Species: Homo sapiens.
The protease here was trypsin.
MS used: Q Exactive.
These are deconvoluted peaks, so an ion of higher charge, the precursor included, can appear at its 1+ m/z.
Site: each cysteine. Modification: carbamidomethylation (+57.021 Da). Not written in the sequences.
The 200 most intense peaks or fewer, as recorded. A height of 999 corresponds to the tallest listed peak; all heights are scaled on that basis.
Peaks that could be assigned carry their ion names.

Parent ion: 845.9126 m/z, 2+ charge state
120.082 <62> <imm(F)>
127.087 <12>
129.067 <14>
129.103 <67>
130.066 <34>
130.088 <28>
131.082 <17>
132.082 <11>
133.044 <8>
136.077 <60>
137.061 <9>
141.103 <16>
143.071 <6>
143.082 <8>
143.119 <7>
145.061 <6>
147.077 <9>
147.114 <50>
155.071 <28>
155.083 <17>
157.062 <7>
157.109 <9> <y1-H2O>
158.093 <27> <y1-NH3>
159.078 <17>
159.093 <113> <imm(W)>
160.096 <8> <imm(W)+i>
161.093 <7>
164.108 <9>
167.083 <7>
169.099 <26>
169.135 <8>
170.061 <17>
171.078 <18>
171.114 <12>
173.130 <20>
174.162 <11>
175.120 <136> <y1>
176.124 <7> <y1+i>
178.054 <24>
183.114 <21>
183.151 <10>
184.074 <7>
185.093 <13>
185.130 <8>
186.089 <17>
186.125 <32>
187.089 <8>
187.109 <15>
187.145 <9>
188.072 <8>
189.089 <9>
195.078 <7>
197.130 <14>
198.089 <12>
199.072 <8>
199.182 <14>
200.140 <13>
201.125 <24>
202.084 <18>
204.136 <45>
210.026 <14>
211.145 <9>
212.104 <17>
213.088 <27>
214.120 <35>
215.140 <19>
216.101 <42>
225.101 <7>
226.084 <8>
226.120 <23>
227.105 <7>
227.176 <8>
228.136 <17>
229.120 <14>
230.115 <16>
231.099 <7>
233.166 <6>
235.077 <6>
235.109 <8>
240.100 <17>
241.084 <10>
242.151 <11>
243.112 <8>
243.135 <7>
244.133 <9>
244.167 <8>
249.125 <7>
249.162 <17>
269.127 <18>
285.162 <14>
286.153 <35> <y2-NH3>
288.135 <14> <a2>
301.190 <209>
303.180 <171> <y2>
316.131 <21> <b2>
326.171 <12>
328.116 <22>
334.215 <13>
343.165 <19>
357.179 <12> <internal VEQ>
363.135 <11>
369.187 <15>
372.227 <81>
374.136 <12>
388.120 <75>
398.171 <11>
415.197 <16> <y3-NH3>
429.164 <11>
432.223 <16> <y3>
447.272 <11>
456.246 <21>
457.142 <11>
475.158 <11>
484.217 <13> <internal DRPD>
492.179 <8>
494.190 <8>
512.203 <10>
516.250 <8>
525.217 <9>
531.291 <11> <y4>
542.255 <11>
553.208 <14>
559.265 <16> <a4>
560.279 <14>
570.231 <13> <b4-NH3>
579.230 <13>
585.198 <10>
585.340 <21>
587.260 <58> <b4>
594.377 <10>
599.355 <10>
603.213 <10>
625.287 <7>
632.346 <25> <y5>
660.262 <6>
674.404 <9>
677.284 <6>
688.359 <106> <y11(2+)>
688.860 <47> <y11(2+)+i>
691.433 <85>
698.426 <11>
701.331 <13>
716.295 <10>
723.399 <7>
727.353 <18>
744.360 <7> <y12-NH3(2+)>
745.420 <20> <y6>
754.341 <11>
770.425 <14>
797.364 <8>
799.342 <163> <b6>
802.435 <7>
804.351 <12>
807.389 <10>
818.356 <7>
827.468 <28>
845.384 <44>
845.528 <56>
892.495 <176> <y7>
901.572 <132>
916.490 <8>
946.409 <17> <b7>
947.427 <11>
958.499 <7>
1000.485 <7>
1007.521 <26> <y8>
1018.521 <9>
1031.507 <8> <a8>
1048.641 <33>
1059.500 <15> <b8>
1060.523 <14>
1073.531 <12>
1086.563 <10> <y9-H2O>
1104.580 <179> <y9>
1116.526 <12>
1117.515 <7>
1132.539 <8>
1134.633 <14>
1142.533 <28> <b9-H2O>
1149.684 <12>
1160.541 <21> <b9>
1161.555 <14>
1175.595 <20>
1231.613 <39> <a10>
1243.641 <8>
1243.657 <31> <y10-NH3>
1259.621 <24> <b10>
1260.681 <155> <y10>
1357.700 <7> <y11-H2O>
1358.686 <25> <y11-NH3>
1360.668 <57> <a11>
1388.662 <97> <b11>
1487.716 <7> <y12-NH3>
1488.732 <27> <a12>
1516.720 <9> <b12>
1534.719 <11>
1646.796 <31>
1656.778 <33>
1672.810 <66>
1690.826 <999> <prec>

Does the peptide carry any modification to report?
None.

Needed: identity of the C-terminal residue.
R, arginine.

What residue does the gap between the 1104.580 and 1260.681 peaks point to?
They sit 156.101 apart, and that matches arginine (R) (residue mass 156.101).

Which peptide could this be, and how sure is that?
#1 WEDRPDFLTVEQR 99%

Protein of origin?
Tyrosine-protein kinase ZAP-70 (ZAP70, P43403), residues 580 to 592.

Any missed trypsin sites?
No site was missed.

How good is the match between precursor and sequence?
-0.3 ppm, based on a calculated m/z of 845.9128.

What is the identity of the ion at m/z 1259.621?
That's b10 at m/z 1259.621, in other words the first 10 residues (WEDRPDFLTV), charge 1+.